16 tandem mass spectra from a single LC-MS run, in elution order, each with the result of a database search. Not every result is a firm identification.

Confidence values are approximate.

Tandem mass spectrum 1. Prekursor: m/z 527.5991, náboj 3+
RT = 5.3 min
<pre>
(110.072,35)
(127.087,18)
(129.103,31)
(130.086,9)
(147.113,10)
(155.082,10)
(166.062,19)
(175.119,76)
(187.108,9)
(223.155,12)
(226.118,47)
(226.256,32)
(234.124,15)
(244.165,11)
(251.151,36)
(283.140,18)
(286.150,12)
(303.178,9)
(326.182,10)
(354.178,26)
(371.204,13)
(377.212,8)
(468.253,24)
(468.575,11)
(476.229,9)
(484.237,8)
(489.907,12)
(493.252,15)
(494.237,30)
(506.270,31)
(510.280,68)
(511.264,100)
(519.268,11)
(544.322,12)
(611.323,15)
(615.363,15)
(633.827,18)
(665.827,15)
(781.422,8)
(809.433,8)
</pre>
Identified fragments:
imm. H 110.07
y1-H2O 129.10
y1-NH3 130.09
y1 147.11
a2 223.16
b2 251.15
y12 3+ 489.91
precursor-CH4SO 3+ 506.27
y5 611.32
y11-CH4SO 2+ 633.83
y11 2+ 665.83
y7 781.42
Matches:
1. LHSM[Oxidation]K[Carboxymethyl]EGIHAQQK [35%]

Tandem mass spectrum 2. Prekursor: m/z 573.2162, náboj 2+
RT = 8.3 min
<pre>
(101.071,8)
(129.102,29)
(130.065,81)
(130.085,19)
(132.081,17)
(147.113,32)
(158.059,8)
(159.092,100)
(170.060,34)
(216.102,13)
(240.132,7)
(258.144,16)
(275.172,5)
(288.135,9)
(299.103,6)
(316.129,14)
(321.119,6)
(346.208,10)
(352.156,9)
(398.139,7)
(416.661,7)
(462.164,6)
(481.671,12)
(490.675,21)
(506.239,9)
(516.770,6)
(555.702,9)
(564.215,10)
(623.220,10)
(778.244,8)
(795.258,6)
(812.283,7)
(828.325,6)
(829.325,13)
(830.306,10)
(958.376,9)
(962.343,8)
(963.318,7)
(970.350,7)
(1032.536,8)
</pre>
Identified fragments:
imm. Q 101.07
y1-H2O 129.10
y1-NH3 130.09
y1 147.11
imm. W 159.09
y2-NH3 258.14
y2 275.17
a2 288.14
b2 316.13
y5-H2O 2+ 321.12
y3 346.21
y4 506.24
precursor-H2O 2+ 564.22
y7 830.31
Matches:
1. WENGEC[Carbamidomethyl]AQK plus an aluminium ion in place of three protons (+23.958 Da), site not determined [90%]
Source protein: Beta-lactoglobulin (LGB, P02754)

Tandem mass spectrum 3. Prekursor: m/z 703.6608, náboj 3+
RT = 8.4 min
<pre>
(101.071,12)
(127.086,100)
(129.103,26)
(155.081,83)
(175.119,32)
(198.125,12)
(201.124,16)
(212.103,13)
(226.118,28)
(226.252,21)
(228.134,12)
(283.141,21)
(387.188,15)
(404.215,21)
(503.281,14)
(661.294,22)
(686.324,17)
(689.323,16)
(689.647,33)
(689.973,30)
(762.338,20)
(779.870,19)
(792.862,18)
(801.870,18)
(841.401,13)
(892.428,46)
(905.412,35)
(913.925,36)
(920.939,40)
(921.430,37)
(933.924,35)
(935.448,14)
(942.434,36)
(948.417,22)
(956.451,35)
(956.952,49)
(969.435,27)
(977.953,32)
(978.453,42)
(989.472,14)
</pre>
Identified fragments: nothing assigned
Matches: no reliable match

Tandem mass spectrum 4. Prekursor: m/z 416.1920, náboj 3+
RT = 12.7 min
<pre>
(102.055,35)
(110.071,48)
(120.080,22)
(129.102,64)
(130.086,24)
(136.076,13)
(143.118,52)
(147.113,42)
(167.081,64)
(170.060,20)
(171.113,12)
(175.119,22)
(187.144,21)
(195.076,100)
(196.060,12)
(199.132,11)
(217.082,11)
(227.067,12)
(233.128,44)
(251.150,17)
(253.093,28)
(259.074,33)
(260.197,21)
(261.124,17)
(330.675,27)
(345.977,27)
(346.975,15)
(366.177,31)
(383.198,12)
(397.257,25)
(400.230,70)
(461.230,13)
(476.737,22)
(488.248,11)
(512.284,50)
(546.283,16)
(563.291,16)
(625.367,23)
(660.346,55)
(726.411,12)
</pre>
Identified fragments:
a1 102.06
imm. H 110.07
y1-H2O 129.10
y1-NH3 130.09
y1 147.11
y3 2+ 199.13
b2-H2O 259.07
y2 260.20
int LN[Deamidated]H 366.18
y3 397.26
y8-H2O 2+ 476.74
y4 512.28
y5 625.37
y6 726.41
Matches:
1. EM[Oxidation]EDTLN[Deamidated]HLK [99%]
Intensity explained: 38%; Source protein: Insulin-like growth factor-binding protein 3 (IGFBP3, P17936)

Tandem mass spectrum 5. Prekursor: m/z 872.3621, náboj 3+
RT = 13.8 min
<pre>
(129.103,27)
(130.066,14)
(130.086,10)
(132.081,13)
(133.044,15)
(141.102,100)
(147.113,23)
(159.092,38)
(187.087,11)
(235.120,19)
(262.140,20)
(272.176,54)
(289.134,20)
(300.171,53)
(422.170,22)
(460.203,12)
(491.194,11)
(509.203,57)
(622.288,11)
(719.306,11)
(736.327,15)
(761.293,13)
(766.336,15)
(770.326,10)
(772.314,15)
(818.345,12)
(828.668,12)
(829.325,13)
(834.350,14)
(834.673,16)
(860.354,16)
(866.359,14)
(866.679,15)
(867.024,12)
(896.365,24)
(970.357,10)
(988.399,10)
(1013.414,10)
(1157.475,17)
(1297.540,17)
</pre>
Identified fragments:
y1-H2O 129.10
y1-NH3 130.09
imm. C(cam) 133.04
y1 147.11
imm. W 159.09
int PH 235.12
y2 262.14
a2 272.18
int C[Carbamidomethyl]K 289.13
b2 300.17
y3 422.17
b3 460.20
y4-H2O 491.19
y4 509.20
y5 622.29
y6-NH3 719.31
y6 736.33
y13 2+ 766.34
b14 2+ 860.35
precursor-H2O 3+ 866.36
precursor-NH3 3+ 866.68
y7 896.37
b16-H2O 2+ 988.40
Matches:
1. IWC[Carbamidomethyl]KDDQNPHSSNIC[Carbamidomethyl]NISC[Carbamidomethyl]DK and an aluminium ion in place of three protons (+23.958 Da), position not fixed by the fragments [90%]
Source protein: Alpha-lactalbumin (LALBA, P00711)

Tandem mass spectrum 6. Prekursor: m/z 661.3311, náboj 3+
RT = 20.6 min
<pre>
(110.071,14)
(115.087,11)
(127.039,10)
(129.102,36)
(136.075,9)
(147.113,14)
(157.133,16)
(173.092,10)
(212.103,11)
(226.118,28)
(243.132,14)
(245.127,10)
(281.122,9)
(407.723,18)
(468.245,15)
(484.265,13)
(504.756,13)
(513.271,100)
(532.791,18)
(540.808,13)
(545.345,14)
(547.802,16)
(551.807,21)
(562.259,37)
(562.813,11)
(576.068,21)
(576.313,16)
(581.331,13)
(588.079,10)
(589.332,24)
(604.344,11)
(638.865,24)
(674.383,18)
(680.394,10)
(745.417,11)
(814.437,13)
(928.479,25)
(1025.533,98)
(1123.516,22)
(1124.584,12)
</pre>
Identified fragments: nothing assigned
Matches: no peptide assigned

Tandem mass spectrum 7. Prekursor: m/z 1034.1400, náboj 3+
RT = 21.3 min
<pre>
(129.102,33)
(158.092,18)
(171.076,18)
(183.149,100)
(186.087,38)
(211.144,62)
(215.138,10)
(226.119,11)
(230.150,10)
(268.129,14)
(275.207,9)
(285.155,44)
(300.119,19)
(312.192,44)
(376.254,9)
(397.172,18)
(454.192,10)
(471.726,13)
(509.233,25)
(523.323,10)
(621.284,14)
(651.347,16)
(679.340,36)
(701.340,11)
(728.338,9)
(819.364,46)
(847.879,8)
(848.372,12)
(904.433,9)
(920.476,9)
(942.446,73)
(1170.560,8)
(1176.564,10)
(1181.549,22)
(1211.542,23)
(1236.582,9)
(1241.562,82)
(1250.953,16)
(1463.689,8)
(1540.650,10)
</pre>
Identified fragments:
y1-NH3 158.09
int P[Oxidation]GP 268.13
int P[Oxidation]GE 300.12
int PP[Oxidation]GE 397.17
y10 2+ 471.73
int P[Oxidation]GPP[Oxidation]GA 509.23
y13 2+ 621.28
a8 651.35
b8 679.34
y7 701.34
y17 2+ 819.36
y18 2+ 847.88
y10 942.45
y25 2+ 1211.54
y13 1241.56
b16 1463.69
Matches:
1. GLP[Oxidation]GPP[Oxidation]GAP[Oxidation]GPQGFQGPP[Oxidation]GEP[Oxidation]GEP[Oxidation]GASGPMGPR [35%]

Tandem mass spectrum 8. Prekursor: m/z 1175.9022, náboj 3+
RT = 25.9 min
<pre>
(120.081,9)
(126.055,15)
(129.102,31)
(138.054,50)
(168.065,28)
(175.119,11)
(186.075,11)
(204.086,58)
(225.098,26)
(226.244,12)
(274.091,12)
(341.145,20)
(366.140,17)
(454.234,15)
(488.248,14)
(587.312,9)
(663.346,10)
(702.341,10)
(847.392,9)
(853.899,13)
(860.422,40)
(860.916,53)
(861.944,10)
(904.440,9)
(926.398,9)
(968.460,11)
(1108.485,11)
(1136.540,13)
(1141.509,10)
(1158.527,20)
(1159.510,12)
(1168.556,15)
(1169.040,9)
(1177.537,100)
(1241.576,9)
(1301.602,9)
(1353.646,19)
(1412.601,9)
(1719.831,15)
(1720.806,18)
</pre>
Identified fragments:
imm. F 120.08
y1-H2O 129.10
b2 225.10
y5 663.35
b15 2+ 847.39
y15 2+ 860.42
b8 926.40
y9-NH3 1108.49
b12 1353.65
y15 1719.83
Matches:
1. SHC[Carbamidomethyl]IAEVEKDAIPENLPPLTADFAEDKD[Methyl]VC[Carbamidomethyl]K [20%]
2. SHC[Carbamidomethyl]IAEVEKDAIPENLPPLTADFAEDK[Methyl]DVC[Carbamidomethyl]K [15%]
Positional isomers that this scan does not fully resolve.

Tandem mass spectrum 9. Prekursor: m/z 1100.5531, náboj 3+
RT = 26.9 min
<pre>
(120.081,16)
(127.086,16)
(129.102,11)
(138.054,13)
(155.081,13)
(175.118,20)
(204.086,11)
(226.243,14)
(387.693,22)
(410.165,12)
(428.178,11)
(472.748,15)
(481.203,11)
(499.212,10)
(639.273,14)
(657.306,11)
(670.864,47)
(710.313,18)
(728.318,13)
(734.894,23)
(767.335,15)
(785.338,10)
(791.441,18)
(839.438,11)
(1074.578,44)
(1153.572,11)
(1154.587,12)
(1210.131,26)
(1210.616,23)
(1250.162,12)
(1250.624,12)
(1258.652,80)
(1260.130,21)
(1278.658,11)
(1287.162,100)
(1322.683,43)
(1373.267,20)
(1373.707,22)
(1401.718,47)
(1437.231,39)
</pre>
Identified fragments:
a2 127.09
b2 155.08
y1 175.12
y7 2+ 387.69
b5-H2O 410.17
b5 428.18
y9 2+ 472.75
b6-H2O 481.20
b6 499.21
b8-H2O 639.27
y13 2+ 670.86
b9-H2O 710.31
b9 728.32
y15 2+ 734.89
b10-H2O 767.34
b10 785.34
y16 2+ 791.44
Matches:
1. GPSGEAGTAGPP[Oxidation]GTP[Oxidation]GPQGLLGAP[Oxidation]GILGLP[Oxidation]GSRGER [30%]

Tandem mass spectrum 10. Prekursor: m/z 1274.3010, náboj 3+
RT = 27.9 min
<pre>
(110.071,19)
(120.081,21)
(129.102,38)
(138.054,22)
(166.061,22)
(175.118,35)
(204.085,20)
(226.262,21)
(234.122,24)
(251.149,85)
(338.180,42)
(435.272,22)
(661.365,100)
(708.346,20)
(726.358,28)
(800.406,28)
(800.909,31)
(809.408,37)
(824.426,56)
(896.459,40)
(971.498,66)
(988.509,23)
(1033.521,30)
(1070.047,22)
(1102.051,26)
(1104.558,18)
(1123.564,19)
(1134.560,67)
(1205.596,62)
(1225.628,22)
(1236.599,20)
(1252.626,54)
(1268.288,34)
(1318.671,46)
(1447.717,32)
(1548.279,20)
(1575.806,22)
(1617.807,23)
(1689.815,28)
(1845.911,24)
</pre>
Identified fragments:
imm. H 110.07
imm. F 120.08
y1 175.12
b2 251.15
b3 338.18
y3 435.27
y5 661.37
b6-H2O 708.35
b6 726.36
b14-H2O 2+ 800.41
b14-H2O 2+ isotope 800.91
b14 2+ 809.41
y6 824.43
b8 896.46
y7 971.50
b9 1033.52
y18-CH4SO 2+ 1070.05
y18 2+ 1102.05
b10 1104.56
y8 1134.56
y9 1205.60
precursor-CH4SO 3+ 1252.63
precursor-NH3 3+ 1268.29
y10 1318.67
y11 1447.72
b14 1617.81
y13 1689.82
y15 1845.91
Matches:
1. LHSMKEGIHAQQKEPM[Oxidation]IGVNQELAYFYPELFR at M+1 [85%]
Intensity explained: 80%; Source protein: Alpha-S1-casein (CSN1S1, P02662)

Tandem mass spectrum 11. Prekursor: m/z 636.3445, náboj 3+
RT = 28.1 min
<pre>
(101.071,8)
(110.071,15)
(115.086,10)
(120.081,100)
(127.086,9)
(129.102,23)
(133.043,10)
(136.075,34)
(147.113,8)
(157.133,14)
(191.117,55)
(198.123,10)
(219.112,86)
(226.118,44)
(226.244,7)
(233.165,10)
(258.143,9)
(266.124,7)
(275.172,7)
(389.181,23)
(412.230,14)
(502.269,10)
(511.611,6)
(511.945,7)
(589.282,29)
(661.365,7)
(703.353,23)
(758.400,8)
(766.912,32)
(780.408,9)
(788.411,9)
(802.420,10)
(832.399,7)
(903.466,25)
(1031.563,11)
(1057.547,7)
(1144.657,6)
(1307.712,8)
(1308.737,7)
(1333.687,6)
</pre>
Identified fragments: nothing assigned
Matches: no confident match

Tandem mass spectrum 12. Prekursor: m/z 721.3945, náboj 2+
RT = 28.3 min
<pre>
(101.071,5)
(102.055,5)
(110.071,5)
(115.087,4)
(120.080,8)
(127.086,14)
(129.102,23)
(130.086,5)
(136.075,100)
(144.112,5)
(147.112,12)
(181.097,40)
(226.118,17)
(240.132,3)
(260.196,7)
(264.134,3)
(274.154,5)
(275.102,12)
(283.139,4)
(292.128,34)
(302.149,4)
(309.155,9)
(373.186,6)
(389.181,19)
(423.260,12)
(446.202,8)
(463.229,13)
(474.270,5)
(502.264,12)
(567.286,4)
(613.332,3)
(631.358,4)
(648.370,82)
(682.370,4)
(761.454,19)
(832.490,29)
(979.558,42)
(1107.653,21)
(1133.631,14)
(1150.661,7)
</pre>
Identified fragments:
imm. Q 101.07
imm. F 120.08
y1-H2O 129.10
y1-NH3 130.09
imm. Y 136.08
y1 147.11
int PQ 226.12
y2 260.20
a2 264.13
b2-NH3 275.10
b2 292.13
int PQY 389.18
y3 423.26
b3-NH3 446.20
b3 463.23
int LPQY 502.26
y5 648.37
y6 761.45
y7 832.49
y8 979.56
y9-NH3 1133.63
y9 1150.66
Matches:
1. YQK[Carbamyl]FALPQYLK [90%]
Intensity explained: 77%; Source protein: Alpha-S2-casein (CSN1S2, P02663)

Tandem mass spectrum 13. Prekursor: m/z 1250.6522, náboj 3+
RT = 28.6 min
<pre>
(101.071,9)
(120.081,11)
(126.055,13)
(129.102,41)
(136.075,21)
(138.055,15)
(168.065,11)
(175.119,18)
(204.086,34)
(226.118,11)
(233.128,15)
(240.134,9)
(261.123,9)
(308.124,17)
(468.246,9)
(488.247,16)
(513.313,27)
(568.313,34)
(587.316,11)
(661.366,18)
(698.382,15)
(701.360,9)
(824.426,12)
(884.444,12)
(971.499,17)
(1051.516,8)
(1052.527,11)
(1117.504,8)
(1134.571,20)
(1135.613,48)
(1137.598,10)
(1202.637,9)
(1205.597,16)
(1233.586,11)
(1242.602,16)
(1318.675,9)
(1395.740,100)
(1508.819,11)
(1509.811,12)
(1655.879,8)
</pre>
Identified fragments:
imm. Q 101.07
imm. F 120.08
imm. Y 136.08
y1 175.12
int PY-CO 233.13
int PAA 240.13
int PY 261.12
b3 308.12
y5 513.31
y10 2+ 568.31
y12 2+ 698.38
b9 1117.50
y10 1135.61
y12 1395.74
y13 1508.82
y13 isotope 1509.81
y14 1655.88
Matches:
1. SYGLNYYQQKPVALINNQFLPYPYYAKPAAVR [90%]
Intensity explained: 52%; Source protein: Kappa-casein (CSN3, P02668)

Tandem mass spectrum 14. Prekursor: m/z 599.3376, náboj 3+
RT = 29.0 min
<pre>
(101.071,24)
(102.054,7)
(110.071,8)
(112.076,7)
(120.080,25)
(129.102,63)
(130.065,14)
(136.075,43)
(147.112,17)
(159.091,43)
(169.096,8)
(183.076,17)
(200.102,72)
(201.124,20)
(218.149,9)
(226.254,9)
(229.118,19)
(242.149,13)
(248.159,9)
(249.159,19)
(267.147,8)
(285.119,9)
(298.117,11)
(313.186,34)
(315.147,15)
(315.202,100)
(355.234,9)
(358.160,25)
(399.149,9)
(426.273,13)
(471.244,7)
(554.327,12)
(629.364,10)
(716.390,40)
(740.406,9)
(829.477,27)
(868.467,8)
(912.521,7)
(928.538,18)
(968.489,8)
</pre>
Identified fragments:
imm. Q 101.07
y1-H2O 129.10
y1 147.11
imm. W 159.09
int PA 169.10
b2-NH3 183.08
b2 200.10
y2-NH3 201.12
y2 218.15
int QI 242.15
y5-H2O 2+ 249.16
b3 313.19
y3 315.20
int QIL 355.23
b4 426.27
b5 554.33
y6 629.36
y7 716.39
b6 740.41
y8 829.48
b7 868.47
y9 928.54
Matches:
1. AQILQWQVLSNTVPAK [99%]
Intensity explained: 71%; Source protein: Kappa-casein (CSN3, P02668)

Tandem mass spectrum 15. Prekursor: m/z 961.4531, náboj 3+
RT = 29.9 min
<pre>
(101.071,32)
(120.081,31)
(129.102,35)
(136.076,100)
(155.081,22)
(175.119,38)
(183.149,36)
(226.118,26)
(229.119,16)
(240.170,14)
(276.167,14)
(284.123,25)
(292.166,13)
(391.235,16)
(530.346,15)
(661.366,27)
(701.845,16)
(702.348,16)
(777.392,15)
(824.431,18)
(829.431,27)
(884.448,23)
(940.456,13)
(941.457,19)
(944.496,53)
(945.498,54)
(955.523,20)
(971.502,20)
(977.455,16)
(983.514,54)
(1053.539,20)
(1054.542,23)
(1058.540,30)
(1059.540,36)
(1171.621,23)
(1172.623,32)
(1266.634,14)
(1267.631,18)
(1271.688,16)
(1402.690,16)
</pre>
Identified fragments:
y1 175.12
y2 276.17
b7 884.45
a8 955.52
y9-H3PO4 977.46
b8 983.51
b11 1266.63
b11 isotope 1267.63
Matches:
1. RELEELNVPGEIVESLSSSEES[Phospho]ITR [30%]
2. RELEELNVPGEIVESLSSS[Phospho]EESITR [25%]
3. RELEELNVPGEIVESLSS[Phospho]SEESITR [20%]
4. RELEELNVPGEIVESLS[Phospho]SSEESITR [15%]
Positional isomers that this scan does not fully resolve.
Source protein: Beta-casein (CSN2, P02666)

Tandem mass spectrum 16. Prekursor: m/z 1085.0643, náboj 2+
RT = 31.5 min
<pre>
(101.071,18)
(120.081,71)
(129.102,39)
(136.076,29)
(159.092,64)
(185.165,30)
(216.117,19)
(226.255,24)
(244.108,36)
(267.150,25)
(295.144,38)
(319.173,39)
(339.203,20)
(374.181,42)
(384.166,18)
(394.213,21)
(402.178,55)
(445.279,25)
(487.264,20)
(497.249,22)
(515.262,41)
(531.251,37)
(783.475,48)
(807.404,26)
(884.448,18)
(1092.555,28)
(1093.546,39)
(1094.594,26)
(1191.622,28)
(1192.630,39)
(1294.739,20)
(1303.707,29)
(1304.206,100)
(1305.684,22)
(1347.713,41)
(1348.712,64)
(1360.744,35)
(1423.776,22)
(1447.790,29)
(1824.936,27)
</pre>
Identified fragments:
imm. Q 101.07
imm. F 120.08
imm. Y 136.08
imm. W 159.09
a2 267.15
b2 295.14
y3 319.17
b3 394.21
y5 531.25
y7 807.40
y9 1092.56
y10 1191.62
y10 isotope 1192.63
y12 1347.71
y12 isotope 1348.71
Matches:
1. FFVAEQVGVVWVYLPDGSR at M+1 [90%]
Intensity explained: 41%; Source protein: HHIP-like protein 2 (HHIPL2, Q6UWX4)

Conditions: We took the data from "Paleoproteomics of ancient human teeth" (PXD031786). Organism of origin: Homo sapiens. Proteins briefly migrated on SDS-PAGE, excised as a single band, cysteines alkylated, trypsin digested; label-free shotgun LC-MS/MS on an Orbitrap Exploris 480. The peptides come from proteins digested with trypsin. Data were collected on Orbitrap Exploris 480.